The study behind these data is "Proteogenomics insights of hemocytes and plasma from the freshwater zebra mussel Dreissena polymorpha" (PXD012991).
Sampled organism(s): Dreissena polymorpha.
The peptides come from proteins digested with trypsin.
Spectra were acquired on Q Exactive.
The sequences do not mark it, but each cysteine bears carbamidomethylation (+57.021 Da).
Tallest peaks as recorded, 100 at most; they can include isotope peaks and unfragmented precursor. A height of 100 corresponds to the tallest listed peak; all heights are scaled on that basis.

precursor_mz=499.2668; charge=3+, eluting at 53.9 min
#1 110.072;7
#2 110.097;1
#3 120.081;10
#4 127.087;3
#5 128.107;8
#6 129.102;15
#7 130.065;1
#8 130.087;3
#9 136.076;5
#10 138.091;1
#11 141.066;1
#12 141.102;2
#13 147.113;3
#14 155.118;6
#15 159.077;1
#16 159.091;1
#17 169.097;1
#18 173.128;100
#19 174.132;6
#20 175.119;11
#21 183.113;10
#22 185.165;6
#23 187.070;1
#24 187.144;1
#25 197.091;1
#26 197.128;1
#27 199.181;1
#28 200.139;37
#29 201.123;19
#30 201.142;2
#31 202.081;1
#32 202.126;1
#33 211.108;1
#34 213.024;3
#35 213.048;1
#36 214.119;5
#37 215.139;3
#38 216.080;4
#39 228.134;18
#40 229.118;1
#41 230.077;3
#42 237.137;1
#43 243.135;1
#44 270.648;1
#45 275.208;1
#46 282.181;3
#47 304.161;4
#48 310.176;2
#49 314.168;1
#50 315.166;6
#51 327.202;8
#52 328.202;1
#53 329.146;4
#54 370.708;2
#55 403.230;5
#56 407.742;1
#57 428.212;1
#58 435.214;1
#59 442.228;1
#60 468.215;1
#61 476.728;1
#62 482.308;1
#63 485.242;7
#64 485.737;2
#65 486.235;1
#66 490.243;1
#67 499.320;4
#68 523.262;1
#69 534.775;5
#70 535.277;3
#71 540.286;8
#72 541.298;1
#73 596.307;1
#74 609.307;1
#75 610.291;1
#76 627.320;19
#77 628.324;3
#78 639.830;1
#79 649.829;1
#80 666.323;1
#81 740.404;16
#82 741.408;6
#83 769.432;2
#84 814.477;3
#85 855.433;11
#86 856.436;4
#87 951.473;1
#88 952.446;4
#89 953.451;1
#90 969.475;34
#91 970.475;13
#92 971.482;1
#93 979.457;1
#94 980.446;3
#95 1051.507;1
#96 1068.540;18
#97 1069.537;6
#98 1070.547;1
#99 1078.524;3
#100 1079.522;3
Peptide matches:
1) TVNLVNDLSHVER [0.99]
PTMs: none | Theoretical neutral mass: 1494.7791 Da | Intensity explained: 77% | Bond coverage: 11 of 12 | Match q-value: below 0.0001 | Measured neutral mass: 1494.779 Da | Order not shown by the fragments: T1-V2
Peak annotations: imm(H) = 110.07; a2 = 173.13; a2 isotope = 174.13; y1 = 175.12; b2-H2O = 183.11; int NL-CO = 200.14; b2 = 201.12; int NL-CO isotope = 201.14; int ND-CO = 202.08; b2 isotope = 202.13; int VN = 214.12; int NL = 228.13; int DL = 229.12; int ND = 230.08; int HV = 237.14; y4^2+ = 270.65; y2 = 304.16; b3 = 315.17; int VNL = 327.20; int VNL isotope = 328.20; int VND = 329.15; y6^2+ = 370.71; y3 = 403.23; int LVND = 442.23; y8-NH3^2+ = 476.73; y8^2+ = 485.24; y4-NH3 = 523.26; y9^2+ = 534.78; y9^2+ isotope = 535.28; y4 = 540.29; y5-H2O = 609.31; y5-NH3 = 610.29; y5 = 627.32; y5 isotope = 628.32; y11-NH3^2+ = 639.83; y6 = 740.40; y6 isotope = 741.41; y7 = 855.43; y7 isotope = 856.44; y8-NH3 = 952.45; y8-NH3 isotope = 953.45; y8 = 969.48; y8 isotope = 970.48; y8 2nd isotope = 971.48; y9-NH3 = 1051.51; y9 = 1068.54; y9 isotope = 1069.54; y9 2nd isotope = 1070.55